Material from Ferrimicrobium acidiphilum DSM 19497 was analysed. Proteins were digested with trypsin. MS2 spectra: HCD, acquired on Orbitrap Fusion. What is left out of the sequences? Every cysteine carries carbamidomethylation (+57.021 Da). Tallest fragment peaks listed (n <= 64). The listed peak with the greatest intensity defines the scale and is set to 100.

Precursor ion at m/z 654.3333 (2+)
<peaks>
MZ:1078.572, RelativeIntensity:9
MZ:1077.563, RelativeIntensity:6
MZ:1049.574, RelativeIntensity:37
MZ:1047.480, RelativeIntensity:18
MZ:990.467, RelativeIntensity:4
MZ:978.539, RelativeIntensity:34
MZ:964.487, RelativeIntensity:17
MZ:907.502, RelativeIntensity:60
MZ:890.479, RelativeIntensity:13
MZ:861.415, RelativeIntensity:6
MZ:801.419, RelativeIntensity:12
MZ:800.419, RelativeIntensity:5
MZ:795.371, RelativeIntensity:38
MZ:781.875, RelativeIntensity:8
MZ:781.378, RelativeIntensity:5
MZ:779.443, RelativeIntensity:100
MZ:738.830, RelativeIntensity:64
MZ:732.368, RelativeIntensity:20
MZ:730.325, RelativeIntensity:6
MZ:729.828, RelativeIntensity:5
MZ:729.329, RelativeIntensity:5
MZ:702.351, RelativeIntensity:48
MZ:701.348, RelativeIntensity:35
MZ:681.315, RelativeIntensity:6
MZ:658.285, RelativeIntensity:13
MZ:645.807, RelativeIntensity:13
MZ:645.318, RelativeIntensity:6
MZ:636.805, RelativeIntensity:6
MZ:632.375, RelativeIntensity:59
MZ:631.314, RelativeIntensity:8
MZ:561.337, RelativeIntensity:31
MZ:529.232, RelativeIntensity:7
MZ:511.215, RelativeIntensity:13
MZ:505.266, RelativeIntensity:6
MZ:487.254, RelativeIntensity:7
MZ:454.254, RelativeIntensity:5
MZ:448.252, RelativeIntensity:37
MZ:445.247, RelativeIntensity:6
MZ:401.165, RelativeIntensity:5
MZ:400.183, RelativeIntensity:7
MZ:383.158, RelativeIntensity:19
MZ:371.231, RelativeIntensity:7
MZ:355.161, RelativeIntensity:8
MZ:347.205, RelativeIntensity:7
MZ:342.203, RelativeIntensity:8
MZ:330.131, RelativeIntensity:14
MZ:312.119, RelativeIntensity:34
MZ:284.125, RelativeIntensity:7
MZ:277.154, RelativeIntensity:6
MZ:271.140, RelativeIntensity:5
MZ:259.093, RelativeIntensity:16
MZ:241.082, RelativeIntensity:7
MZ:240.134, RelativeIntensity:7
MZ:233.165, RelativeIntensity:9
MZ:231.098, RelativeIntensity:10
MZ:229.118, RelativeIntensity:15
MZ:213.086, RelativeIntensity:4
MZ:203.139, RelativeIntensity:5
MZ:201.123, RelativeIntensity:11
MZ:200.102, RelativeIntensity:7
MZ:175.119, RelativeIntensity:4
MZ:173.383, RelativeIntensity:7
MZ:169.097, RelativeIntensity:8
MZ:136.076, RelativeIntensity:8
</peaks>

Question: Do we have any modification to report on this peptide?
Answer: Yep: deamidation on Q2.

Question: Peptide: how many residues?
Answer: Peptide length = 12 residues.

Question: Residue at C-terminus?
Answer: That is arginine (R).

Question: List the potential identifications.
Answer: EQ[Deamidated]AAQFAITATR
Probability correct: 98%

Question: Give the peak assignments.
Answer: 175.119: y1, 200.102: int. AQ, 231.098: a2, 241.082: b2-H2O, 259.093: b2, 271.140: int. AAQ, 312.119: b3-H2O, 330.131: b3, 347.205: y3, 383.158: b4-H2O, 400.183: int. Q[Deamidated]AAQ, 401.165: b4, 445.247: y8-H2O 2+, 448.252: y4, 454.254: y8 2+, 511.215: b5-H2O, 529.232: b5, 561.337: y5, 632.375: y6, 658.285: b6-H2O, 729.329: b7-H2O, 779.443: y7, 890.479: y8-NH3, 907.502: y8, 978.539: y9, 1049.574: y10

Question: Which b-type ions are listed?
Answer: b2, b3, b4 and b5.

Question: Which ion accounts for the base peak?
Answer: At m/z 779.443: y7, corresponding to the last 7 residues (FAITATR), charge 1+.

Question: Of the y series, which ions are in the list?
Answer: y1, y3, y4, y5, y6, y7, y8, y9 and y10.